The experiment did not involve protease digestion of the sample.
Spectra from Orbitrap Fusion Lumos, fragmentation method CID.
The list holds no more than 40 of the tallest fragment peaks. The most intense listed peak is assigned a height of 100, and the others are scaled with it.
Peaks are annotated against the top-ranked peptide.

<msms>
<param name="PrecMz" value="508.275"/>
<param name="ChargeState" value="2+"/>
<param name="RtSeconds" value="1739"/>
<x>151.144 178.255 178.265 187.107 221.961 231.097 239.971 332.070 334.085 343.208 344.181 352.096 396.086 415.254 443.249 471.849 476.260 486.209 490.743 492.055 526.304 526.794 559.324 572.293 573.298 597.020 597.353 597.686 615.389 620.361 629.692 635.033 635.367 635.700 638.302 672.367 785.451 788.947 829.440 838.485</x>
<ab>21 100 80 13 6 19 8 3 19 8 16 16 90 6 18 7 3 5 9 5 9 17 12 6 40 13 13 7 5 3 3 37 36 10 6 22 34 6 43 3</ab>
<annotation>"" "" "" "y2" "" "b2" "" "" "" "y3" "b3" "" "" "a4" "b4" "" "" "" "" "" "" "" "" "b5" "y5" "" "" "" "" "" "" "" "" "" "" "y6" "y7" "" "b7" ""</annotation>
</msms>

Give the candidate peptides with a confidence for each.
* TELVETRPA, 0.99

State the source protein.
HLA class I histocompatibility antigen, A alpha chain (HLA-A, P04439), residues 252 to 260 (shared; other genes: 5).